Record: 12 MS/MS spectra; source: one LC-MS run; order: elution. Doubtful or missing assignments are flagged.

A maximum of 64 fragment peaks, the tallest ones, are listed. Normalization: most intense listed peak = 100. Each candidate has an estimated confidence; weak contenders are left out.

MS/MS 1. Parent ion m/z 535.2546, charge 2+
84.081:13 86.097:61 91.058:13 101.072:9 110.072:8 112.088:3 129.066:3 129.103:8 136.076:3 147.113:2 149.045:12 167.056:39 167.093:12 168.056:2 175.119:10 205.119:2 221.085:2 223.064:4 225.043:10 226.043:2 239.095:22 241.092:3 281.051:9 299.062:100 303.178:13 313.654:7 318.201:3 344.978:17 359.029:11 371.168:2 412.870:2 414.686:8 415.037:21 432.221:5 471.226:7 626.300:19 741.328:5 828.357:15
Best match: GALSDH[Carbamidomethyl]EQR
Estimated confidence: 0.70
Close rivals: another sequence or form, probability 0.30
Ion assignments: 175.119 y1 | 303.178 y2 | 432.221 y3 | 626.300 y4 | 313.654 y4²⁺ | 741.328 y5 | 371.168 y5²⁺ | 828.357 y6 | 414.686 y6²⁺ | 471.226 y7²⁺ | 129.066 b2 | 101.072 a2 | 86.097 imm L/I | 110.072 imm H | 112.088 imm R-NH3

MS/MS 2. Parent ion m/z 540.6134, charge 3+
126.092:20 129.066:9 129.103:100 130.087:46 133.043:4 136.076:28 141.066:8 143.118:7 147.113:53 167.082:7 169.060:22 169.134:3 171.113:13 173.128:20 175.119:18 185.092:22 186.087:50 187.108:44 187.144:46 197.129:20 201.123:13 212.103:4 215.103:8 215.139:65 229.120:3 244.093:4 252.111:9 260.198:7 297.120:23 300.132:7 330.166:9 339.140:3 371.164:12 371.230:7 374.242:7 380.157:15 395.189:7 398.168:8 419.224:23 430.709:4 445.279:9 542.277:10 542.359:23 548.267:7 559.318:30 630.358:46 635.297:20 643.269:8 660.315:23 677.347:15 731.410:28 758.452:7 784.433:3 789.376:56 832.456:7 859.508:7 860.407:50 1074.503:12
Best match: [Acetyl]-KSISSDQTTANANIK
Estimated confidence: 0.85
Close rivals: another sequence or form, probability 0.15
Formula: C66H114N20O27
Ion assignments: 147.113 y1 | 260.198 y2 | 374.242 y3 | 445.279 y4 | 559.318 y5 | 630.358 y6 | 731.410 y7 | 832.456 y8 | 171.113 b1 | 371.230 b3 | 660.315 b6 | 129.103 y1-H2O | 130.087 y1-NH3 | 143.118 a1 | 300.132 internal-NAN

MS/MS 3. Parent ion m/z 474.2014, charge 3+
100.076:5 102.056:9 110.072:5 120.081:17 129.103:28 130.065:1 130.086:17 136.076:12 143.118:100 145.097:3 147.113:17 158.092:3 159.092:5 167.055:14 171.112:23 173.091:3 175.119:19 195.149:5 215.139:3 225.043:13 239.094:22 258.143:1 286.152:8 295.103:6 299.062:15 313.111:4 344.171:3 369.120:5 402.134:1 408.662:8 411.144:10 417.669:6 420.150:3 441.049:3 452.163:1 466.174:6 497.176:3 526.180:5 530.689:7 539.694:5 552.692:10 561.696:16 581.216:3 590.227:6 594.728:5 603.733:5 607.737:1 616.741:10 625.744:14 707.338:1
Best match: AVATEDAQSYAEK, carrying a calcium ion in place of two protons (+37.947 Da) at an undetermined site
Estimated confidence: 0.40
Close rivals: another sequence or form, probability 0.60
Ion assignments: 147.113 y1 | 417.669 y7²⁺ | 590.227 y10²⁺ | 625.744 y11²⁺ | 171.112 b2 | 129.103 y1-H2O | 130.086 y1-NH3 | 408.662 y7-H2O²⁺ | 466.174 y8-H2O²⁺ | 581.216 y10-H2O²⁺ | 616.741 y11-H2O²⁺ | 143.118 a2 | 145.097 internal-AT-CO | 173.091 internal-AT | 102.056 imm E | 136.076 imm Y

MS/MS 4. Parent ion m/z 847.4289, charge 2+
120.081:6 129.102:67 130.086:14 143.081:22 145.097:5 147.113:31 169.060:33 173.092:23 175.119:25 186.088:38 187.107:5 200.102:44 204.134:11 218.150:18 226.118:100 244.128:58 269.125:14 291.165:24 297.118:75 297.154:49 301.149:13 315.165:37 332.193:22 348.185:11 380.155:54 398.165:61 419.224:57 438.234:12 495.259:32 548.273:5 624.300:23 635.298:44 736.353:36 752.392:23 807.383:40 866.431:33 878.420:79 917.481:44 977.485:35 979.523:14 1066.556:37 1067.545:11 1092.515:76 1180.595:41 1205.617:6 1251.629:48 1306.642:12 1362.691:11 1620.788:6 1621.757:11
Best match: AATAQANSLNKE[Carbamidomethyl]FGSK
Estimated confidence: 0.60
Close rivals: another sequence or form, probability 0.40
Ion assignments: 147.113 y1 | 291.165 y3 | 438.234 y4 | 624.300 y5 | 752.392 y6 | 866.431 y7 | 979.523 y8 | 1066.556 y9 | 1180.595 y10 | 1251.629 y11 | 143.081 b2 | 244.128 b3 | 315.165 b4 | 129.102 y1-H2O | 130.086 y1-NH3 | 226.118 b3-H2O | 297.154 b4-H2O | 301.149 internal-TAQ | 120.081 imm F

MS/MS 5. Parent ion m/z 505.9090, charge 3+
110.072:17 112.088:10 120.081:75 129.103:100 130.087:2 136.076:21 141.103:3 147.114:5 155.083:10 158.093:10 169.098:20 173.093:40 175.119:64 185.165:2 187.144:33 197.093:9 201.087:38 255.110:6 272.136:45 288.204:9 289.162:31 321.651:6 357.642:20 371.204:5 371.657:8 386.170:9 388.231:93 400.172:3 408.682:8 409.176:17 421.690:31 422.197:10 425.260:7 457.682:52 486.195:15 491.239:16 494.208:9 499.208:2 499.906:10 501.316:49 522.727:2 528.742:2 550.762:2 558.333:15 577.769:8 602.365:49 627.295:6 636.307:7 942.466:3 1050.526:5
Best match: AEVKFEGDTLVNR with a calcium ion in place of two protons (+37.947 Da); the site is not settled
Estimated confidence: 0.90
Species: Aequorea victoria
Ion assignments: 175.119 y1 | 289.162 y2 | 388.231 y3 | 501.316 y4 | 602.365 y5 | 1050.526 y9 | 371.657 b6²⁺ | 400.172 b7²⁺ | 457.682 b8²⁺ | 158.093 y1-NH3 | 272.136 y2-NH3 | 371.204 y3-NH3 | 499.208 b9-H2O²⁺ | 499.906 precursor-H2O³⁺ | 112.088 imm R-NH3 | 120.081 imm F

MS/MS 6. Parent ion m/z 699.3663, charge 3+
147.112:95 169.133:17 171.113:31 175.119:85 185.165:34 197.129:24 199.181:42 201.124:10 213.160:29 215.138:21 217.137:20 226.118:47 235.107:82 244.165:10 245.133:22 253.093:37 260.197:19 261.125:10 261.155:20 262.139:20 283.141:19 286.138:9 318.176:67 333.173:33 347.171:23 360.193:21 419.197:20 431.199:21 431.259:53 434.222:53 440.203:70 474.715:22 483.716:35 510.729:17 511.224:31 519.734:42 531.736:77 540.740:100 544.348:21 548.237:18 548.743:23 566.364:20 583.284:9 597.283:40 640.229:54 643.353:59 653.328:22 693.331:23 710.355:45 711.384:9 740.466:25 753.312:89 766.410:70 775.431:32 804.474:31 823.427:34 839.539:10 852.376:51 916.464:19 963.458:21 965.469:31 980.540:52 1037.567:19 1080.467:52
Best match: [Acetyl]-ELRDHADSNIVIM[Oxidation]LIGNK
Estimated confidence: 0.55
Close rivals: another sequence or form, probability 0.45
Ion assignments: 147.112 y1 | 261.155 y2 | 318.176 y3 | 431.259 y4 | 544.348 y5 | 804.474 y7 | 693.331 b5 | 347.171 b5²⁺ | 440.203 b7²⁺ | 483.716 b8²⁺ | 1080.467 b9 | 540.740 b9²⁺ | 597.283 b10²⁺ | 740.466 y7-CH4SO | 839.539 y8-CH4SO | 431.199 b7-H2O²⁺ | 474.715 b8-H2O²⁺ | 531.736 b9-H2O²⁺ | 360.193 internal-VIM[Oxidation]

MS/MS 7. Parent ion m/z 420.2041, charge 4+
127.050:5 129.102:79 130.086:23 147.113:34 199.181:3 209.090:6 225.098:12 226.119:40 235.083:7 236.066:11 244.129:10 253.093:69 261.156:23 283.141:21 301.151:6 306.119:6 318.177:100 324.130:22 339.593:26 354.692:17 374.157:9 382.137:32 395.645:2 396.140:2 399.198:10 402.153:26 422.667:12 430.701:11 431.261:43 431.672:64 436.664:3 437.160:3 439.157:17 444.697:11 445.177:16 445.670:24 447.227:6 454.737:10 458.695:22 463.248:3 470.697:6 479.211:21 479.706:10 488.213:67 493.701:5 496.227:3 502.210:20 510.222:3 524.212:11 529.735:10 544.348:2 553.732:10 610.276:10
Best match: DHADSNIVIMLIGNK and a calcium ion in place of two protons (+37.947 Da), position not fixed by the fragments
Estimated confidence: 0.90
Ion assignments: 147.113 y1 | 261.156 y2 | 318.177 y3 | 431.261 y4 | 544.348 y5 | 253.093 b2 | 127.050 b2²⁺ | 324.130 b3 | 339.593 b6²⁺ | 445.670 b8²⁺ | 502.210 b9²⁺ | 129.102 y1-H2O | 130.086 y1-NH3 | 244.129 y2-NH3 | 301.151 y3-NH3 | 235.083 b2-H2O | 306.119 b3-H2O | 436.664 b8-H2O²⁺ | 437.160 b8-NH3²⁺ | 493.701 b9-NH3²⁺ | 225.098 a2

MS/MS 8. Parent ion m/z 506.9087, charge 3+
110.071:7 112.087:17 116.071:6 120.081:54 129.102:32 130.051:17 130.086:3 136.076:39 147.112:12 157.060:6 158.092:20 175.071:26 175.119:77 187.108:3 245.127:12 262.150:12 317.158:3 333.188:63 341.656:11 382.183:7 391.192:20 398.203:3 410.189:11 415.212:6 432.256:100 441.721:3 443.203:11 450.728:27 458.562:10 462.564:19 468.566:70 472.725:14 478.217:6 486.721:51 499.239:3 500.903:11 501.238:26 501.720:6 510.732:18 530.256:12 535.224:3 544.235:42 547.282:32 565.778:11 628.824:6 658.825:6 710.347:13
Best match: not identified

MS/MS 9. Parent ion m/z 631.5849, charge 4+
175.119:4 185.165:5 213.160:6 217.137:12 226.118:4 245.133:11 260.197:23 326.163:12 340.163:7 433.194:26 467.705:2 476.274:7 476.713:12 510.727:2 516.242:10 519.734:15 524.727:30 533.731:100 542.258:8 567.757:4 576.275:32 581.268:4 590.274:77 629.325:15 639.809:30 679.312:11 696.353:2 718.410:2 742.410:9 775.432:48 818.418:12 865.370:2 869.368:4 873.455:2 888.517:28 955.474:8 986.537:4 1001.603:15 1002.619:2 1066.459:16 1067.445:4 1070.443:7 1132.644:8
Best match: [Formyl]-ELRDHADSNIVIMLIGNKTDLK
Estimated confidence: 0.80
Close rivals: another sequence or form, probability 0.20
Ion assignments: 260.197 y2 | 476.274 y4 | 718.410 y6 | 775.432 y7 | 888.517 y8 | 1001.603 y9 | 1132.644 y10 | 542.258 b4 | 679.312 b5 | 340.163 b5²⁺ | 433.194 b7²⁺ | 476.713 b8²⁺ | 1066.459 b9 | 533.731 b9²⁺ | 590.274 b10²⁺ | 639.809 b11²⁺ | 696.353 b12²⁺ | 818.418 b14²⁺ | 467.705 b8-H2O²⁺ | 524.727 b9-H2O²⁺ | 581.268 b10-H2O²⁺ | 185.165 internal-IV-CO | 213.160 internal-IV | 217.137 internal-IM-CO | 245.133 internal-IM

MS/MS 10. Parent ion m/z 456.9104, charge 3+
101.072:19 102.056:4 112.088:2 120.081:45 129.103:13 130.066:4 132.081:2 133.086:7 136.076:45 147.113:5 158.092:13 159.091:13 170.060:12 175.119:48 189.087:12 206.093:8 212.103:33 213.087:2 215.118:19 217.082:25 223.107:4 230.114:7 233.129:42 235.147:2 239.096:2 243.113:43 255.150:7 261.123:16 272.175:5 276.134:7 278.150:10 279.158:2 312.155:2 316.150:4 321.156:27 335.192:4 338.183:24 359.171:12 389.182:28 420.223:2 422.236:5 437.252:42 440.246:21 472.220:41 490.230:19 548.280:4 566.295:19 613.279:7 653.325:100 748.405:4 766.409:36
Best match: [Acetyl]-AFQTILSEVYR
Estimated confidence: 0.90
Formula: C63H97N15O19
Ion assignments: 175.119 y1 | 338.183 y2 | 437.252 y3 | 566.295 y4 | 653.325 y5 | 766.409 y6 | 440.246 y7²⁺ | 261.123 b2 | 389.182 b3 | 490.230 b4 | 158.092 y1-NH3 | 321.156 y2-NH3 | 420.223 y3-NH3 | 548.280 y4-H2O | 748.405 y6-H2O | 243.113 b2-H2O | 472.220 b4-H2O | 233.129 a2 | 189.087 internal-SE-CO | 212.103 internal-QT-H2O | 217.082 internal-SE | 230.114 internal-QT | 276.134 internal-FQ | 316.150 internal-SEV | 101.072 imm Q | 102.056 imm E | 112.088 imm R-NH3 | 120.081 imm F | 136.076 imm Y

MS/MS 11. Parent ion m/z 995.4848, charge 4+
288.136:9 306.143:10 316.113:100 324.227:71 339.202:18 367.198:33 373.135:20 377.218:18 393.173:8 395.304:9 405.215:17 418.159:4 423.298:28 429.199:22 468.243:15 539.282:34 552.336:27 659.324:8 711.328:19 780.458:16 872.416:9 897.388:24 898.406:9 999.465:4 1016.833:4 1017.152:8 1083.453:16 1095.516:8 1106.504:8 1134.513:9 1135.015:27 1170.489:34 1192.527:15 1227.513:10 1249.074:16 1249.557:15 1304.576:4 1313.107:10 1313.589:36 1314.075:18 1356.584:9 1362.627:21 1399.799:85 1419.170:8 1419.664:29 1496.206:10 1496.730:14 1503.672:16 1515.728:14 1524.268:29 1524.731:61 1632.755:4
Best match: GEELFTGVVPILVELDGD[Carbamidomethyl]VNGHKFSVSGEGEGDATYGK
Estimated confidence: 0.20
Close rivals: GEELFTGVVPILVELDGDVNGH[Carbamidomethyl]KFSVSGEGEGDATYGK, probability 0.10; GEELFTGVVPILVELDGDVNGHK[Carbamidomethyl]FSVSGEGEGDATYGK, probability 0.05; another sequence or form, probability 0.65
The site of the modification is ambiguous.
Ion assignments (best match): 367.198 y3 | 468.243 y4 | 539.282 y5 | 711.328 y7 | 897.388 y9 | 1083.453 y11 | 1170.489 y12 | 1356.584 y14 | 1503.672 y15 | 1134.513 y22²⁺ | 1313.107 y25²⁺ | 1362.627 y26²⁺ | 1419.170 y27²⁺ | 316.113 b3 | 429.199 b4 | 1304.576 y25-NH3²⁺ | 1515.728 y29-NH3²⁺ | 288.136 internal-FTG-H2O | 306.143 internal-FTG | 324.227 internal-PIL | 373.135 internal-GEGE | 405.215 internal-FTGV | 423.298 internal-VPIL | 552.336 internal-PILVE

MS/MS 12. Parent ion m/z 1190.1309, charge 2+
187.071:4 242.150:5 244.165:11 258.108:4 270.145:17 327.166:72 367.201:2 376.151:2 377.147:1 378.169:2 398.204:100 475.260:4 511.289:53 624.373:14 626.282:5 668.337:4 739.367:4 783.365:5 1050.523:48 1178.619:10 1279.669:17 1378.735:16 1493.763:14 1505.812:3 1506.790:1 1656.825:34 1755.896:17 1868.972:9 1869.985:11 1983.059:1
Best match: [Formyl]-GALGALLVYDVTKPTTFENVSR
Estimated confidence: 0.90
Formula: C107H171N27O34
Ion assignments: 475.260 y4 | 1050.523 y9 | 1178.619 y10 | 1279.669 y11 | 1378.735 y12 | 1493.763 y13 | 1656.825 y14 | 1755.896 y15 | 1868.972 y16 | 270.145 b3 | 327.166 b4 | 398.204 b5 | 511.289 b6 | 624.373 b7 | 242.150 a3 | 378.169 internal-VYD | 1869.985 y16 13C

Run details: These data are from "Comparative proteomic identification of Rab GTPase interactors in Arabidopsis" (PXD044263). The material is from Arabidopsis thaliana. The proteins had been digested by trypsin. Spectrometer: Q Exactive.